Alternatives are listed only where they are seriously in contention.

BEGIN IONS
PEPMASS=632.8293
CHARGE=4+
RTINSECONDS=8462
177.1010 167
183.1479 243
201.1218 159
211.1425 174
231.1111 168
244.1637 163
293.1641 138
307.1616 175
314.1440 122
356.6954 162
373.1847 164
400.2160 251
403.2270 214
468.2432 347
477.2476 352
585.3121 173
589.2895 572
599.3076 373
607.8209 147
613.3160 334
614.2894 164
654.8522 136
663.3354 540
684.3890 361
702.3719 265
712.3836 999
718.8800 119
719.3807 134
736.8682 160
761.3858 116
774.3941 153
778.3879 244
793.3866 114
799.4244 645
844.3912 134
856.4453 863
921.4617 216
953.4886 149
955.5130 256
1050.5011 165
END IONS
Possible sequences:
1. YRGVHVPGSPFQFTVGPLGEGGAAK, 99%
Modifications: none
Calculated mass: 2527.2972 Da
Explained intensity: 78%
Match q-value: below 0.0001
Source protein: Filamin B (FLNB, A0A671XTP3)
Residues: 2216-2240
Species: Sparus aurata
Stretches of unproven order: Y1-H5, P7-S9, P10-F11, G19-E20, G21-K25
Labelled peaks: int PL-CO (183.1479), y2-NH3+ (201.1218), int PL (211.1425), b5++ (307.1616), b6++ (356.6954), int PFQ (373.1847), y9++ (400.2160), y5+ (403.2270), b9-H2O++ (468.2432), b9++ (477.2476), y7+ (589.2895), b11++ (599.3076), b5+ (613.3160), int PGSPFQ (614.2894), b12++ (663.3354), a6+ (684.3890), y8+ (702.3719), b6+ (712.3836), b13++ (736.8682), b14-H2O++ (778.3879), y9+ (799.4244), y10+ (856.4453), b9+ (953.4886), y11+ (955.5130)

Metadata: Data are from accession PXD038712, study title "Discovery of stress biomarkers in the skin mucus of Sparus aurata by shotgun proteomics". Source organism: Sparus aurata. Conditions of this sample: material: skin mucus; treatment: hypoxia. Digested with trypsin. The mass spectrometer was Q Exactive.